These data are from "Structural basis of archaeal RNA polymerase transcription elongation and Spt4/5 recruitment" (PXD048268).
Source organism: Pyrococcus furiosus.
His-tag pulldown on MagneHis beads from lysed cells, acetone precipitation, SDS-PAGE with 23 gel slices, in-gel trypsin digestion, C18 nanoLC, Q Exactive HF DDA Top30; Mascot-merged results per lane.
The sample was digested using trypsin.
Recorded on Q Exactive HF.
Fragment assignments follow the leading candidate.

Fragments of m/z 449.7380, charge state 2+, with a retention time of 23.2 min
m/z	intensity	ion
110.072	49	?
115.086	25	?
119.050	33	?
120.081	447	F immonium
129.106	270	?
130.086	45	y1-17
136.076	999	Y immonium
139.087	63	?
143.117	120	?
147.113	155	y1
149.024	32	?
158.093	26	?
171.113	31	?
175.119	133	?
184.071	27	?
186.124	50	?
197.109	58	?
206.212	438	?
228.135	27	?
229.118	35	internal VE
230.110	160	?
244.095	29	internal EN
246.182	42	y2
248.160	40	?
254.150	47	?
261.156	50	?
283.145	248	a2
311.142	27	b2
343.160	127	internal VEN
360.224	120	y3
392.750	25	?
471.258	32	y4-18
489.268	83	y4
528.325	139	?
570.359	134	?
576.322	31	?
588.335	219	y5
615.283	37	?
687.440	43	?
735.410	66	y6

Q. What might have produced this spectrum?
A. YFVENVK
Chance of being right: 99%

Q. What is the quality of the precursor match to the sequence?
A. Calculation gives m/z 449.7371, hence an error of +2.0 ppm.